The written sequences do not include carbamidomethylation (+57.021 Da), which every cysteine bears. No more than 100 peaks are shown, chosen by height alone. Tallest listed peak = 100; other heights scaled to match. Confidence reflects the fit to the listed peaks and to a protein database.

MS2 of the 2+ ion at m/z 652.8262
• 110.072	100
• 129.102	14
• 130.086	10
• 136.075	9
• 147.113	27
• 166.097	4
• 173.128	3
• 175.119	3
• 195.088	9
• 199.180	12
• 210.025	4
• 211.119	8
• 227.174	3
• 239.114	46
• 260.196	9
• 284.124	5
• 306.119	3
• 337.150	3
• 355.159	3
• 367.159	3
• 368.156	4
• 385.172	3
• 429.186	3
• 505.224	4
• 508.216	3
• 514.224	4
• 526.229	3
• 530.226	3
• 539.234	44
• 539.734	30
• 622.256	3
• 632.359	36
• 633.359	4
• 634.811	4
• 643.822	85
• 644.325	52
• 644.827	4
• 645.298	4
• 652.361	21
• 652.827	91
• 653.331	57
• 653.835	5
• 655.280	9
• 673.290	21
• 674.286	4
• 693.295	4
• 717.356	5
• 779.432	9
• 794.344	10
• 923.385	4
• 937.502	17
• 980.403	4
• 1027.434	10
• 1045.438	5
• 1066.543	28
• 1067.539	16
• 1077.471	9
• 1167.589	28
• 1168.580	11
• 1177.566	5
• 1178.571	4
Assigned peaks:
- 147.113: y1 +K
- 260.196: y2 +I
- 632.359: y6
- 779.432: y7 +F
- 937.502: y9 +SA
- 1066.543: y10 +E
- 1167.589: y11 +T
- 239.114: b2 +HT
- 368.156: b3 +E
- 526.229: b5 +SA
- 673.290: b6 +F
- 337.150: b6^2+
- 429.186: b8^2+ +PS
- 129.102: y1-H2O
- 130.086: y1-NH3
- 508.216: b5-H2O
- 655.280: b6-H2O
- 1027.434: b10-H2O
- 514.224: b10-H2O^2+
- 211.119: a2
- 645.298: a6
- 643.822: parent-H2O^2+
- 652.827: parent^2+
- 110.072: immonium H
- 633.359: y6 13C
- 644.325: parent-H2O^2+ 13C
- 644.827: parent-H2O^2+ 13C2
- 653.331: parent^2+ 13C
- 653.835: parent^2+ 13C2
- 1067.539: y10 13C
Proposed peptide: HTESAFPSSTIK (almost certain, 99%)
Modified residues: none
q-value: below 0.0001
Source protein: Microtubule-associated protein RP/EB family member 1 (NEZAVI_LOCUS4175, A0A9P0E9W8)
Location: 167-178
Species: Nezara viridula
Precursor neutral mass: 1303.638 Da
Residues whose order the peaks leave open: S4-A5, P7-S8, S9-T10

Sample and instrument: The sample was obtained from Nezara viridula. Recorded for this sample: material: salivary glands; sex and stage: mature female; extract: soluble protein extract, trypsin digest. The proteins had been digested by trypsin. Instrument | Q Exactive Plus.